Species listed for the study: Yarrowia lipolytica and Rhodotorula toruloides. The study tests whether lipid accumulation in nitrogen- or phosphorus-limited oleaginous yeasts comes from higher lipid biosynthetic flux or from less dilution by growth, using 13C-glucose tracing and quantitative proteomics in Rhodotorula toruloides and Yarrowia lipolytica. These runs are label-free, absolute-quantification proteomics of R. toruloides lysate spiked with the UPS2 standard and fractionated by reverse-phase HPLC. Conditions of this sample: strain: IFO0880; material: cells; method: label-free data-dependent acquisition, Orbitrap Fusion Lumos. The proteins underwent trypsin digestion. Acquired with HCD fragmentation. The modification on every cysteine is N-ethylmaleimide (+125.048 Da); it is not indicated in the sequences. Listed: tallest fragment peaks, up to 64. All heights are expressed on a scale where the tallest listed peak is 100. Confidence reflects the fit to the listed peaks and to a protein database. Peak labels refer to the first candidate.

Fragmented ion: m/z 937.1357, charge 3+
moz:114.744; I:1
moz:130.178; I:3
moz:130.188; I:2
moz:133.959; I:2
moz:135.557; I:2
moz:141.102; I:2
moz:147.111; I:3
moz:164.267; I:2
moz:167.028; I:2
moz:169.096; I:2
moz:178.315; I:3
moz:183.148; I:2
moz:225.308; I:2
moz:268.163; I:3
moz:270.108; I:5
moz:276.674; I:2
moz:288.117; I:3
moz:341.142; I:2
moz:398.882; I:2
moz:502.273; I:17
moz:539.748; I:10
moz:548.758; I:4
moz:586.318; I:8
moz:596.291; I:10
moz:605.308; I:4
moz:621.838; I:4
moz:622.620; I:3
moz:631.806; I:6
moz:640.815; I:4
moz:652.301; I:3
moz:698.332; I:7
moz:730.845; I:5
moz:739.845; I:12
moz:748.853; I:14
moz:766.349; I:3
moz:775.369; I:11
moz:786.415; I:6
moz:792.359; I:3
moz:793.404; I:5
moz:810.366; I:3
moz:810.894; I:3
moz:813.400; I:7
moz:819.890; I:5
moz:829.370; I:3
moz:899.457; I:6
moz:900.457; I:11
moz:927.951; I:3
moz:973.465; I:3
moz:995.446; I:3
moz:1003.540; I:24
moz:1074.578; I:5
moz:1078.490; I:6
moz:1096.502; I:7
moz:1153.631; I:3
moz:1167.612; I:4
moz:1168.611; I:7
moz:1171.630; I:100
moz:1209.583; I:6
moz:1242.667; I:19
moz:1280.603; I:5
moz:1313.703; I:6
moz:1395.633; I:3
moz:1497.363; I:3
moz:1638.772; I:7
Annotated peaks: internal AP-CO (141.102) | y1+ (147.111) | internal AP (169.096) | b3-H2O+ (270.108) | b3+ (288.117) | y10++ (502.273) | b11-H2O++ (539.748) | b11++ (548.758) | y12++ (586.318) | b12-H2O++ (596.291) | y13++ (621.838) | b13-H2O++ (631.806) | b13++ (640.815) | b6+ (652.301) | b14++ (698.332) | b15-H2O++ (739.845) | b15++ (748.853) | b16-H2O++ (775.369) | b8-H2O+ (792.359) | y8+ (793.404) | b8+ (810.366) | b17++ (819.890) | y19-NH3++ (899.457) | b10+ (995.446) | y10+ (1003.540) | y11+ (1074.578) | b11-H2O+ (1078.490) | b11+ (1096.502) | y12-H2O+ (1153.631) | y12+ (1171.630) | b12+ (1209.583) | y13+ (1242.667) | y14+ (1313.703) | b14+ (1395.633) | b17+ (1638.772)
Candidate: EASQHVASNATLADTAAPAPLSTSANSVK
Match confidence: 98%
Modified residues: none
Monoisotopic mass: 2808.3890 Da
Error: -1.3 ppm
Share of listed intensity explained: 77%
Bond coverage: 15 of 28
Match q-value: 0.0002
Source protein: Alpha/Beta hydrolase fold (FGENESH: predicted gene_12.291, A0A0K3CP92)
Residues: 222-250
Precursor neutral mass: 2808.385 Da